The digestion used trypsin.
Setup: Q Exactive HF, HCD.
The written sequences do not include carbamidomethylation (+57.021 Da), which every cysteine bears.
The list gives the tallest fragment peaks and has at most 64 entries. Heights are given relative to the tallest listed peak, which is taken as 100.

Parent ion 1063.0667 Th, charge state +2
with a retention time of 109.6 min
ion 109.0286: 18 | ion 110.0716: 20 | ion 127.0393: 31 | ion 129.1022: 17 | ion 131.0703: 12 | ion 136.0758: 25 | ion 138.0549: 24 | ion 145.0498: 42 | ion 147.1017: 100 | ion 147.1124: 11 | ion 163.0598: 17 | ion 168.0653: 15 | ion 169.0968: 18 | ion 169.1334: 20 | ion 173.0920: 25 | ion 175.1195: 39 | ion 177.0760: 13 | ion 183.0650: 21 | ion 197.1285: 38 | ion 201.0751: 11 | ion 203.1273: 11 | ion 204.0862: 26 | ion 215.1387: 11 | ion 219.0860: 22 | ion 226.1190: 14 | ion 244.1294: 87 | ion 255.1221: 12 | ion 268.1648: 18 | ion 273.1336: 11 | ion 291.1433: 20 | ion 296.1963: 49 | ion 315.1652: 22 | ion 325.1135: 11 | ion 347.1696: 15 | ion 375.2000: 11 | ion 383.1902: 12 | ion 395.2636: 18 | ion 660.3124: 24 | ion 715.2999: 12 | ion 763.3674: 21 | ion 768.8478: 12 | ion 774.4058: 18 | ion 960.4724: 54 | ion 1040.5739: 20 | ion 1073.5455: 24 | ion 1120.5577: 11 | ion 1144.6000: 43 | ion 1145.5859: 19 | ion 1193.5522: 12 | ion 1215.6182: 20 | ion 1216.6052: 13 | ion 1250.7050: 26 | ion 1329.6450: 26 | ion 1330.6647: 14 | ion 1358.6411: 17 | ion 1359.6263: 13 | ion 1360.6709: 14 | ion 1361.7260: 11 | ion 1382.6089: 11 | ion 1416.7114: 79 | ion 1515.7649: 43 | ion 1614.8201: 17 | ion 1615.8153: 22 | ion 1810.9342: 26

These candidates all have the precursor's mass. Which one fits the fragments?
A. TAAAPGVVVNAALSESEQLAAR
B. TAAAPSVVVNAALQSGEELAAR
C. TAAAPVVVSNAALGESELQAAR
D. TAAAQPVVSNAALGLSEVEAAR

C. Totals of matched b and y ions: 6 for A, 9 for B, 13 for C and 5 for D.

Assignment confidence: 99%
Ion assignments:
244.1294 → b3
1416.7114 → y14
960.4724 → y9
296.1963 → PVV internal
1515.7649 → y15
1144.6000 → y11
175.1195 → y1
1810.9342 → y18
173.0920 → b2
1073.5455 → y10
1615.8153 → y16 iso1
315.1652 → b4
1215.6182 → y12
774.4058 → y7
395.2636 → PVVV internal
268.1648 → APV internal
1614.8201 → y16
226.1190 → b3-H2O